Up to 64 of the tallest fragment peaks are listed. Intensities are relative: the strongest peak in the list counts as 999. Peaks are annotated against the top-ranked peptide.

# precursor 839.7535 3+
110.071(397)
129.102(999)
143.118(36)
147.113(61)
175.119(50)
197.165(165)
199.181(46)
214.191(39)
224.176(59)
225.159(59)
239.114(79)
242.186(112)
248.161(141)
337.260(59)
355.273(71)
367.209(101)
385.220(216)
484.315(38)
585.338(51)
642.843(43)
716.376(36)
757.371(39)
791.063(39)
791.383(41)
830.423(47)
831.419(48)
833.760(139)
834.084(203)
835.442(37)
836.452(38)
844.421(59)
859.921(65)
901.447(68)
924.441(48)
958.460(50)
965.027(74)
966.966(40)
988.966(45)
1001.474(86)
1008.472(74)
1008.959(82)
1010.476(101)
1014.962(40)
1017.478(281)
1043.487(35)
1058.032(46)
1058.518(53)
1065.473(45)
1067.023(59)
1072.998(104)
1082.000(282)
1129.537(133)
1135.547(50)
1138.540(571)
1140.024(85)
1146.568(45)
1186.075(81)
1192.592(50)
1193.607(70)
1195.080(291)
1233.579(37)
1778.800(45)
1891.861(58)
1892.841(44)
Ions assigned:
m/z 129.10: y1-H2O
m/z 1138.54: y20(2+)
m/z 110.07: imm H
m/z 1195.08: y21(2+)
m/z 1082.00: y19(2+)
m/z 1017.48: y18(2+)
m/z 385.22: y3
m/z 834.08: precursor-NH3(3+)
m/z 248.16: y2
m/z 833.76: precursor-H2O(3+)
m/z 1129.54: y20-H2O(2+)
m/z 242.19: b2
m/z 1073.00: y19-H2O(2+)
m/z 1010.48: b18(2+)
m/z 367.21: y3-H2O
m/z 1001.47: b18-H2O(2+)
m/z 1008.96: y18-NH3(2+)
m/z 1186.08: b21(2+)
m/z 239.11: internal HT
m/z 1008.47: y18-H2O(2+)
m/z 355.27: b3
m/z 901.45: b16(2+)
m/z 859.92: y15(2+)
m/z 147.11: y1
m/z 224.18: b2-H2O
m/z 844.42: b15(2+)
m/z 1067.02: b19(2+)
m/z 225.16: b2-NH3
m/z 337.26: b3-H2O
m/z 1058.52: b19-NH3(2+)
m/z 585.34: y5
m/z 1135.55: b20(2+)
m/z 924.44: y16(2+)
m/z 831.42: y7 M+1
m/z 830.42: y7
m/z 988.97: y17(2+)
m/z 642.84: b11(2+)
m/z 966.97: b17(2+)
m/z 214.19: a2
m/z 484.32: b4
m/z 1233.58: y11
m/z 716.38: y6
Best match: KLLEGEESRLESGMQNMSIHTK (0.99)
Modifications: none | Chemical formula: C104H177N31O37S2 | Calculated monoisotopic mass: 2516.2363 Da | Share of listed intensity explained: 83% | Protein match: Keratin, type II cytoskeletal 8 (KRT8, P05787)

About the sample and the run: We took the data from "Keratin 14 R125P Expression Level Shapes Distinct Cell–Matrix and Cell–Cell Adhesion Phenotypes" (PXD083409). Taxonomy: Homo sapiens. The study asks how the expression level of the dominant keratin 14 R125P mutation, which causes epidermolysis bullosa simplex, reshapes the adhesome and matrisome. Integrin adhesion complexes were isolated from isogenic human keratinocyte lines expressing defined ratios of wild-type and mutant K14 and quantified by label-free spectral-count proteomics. Peptides were generated by digestion with trypsin. The mass spectrometer used for acquisition was Q Exactive HF.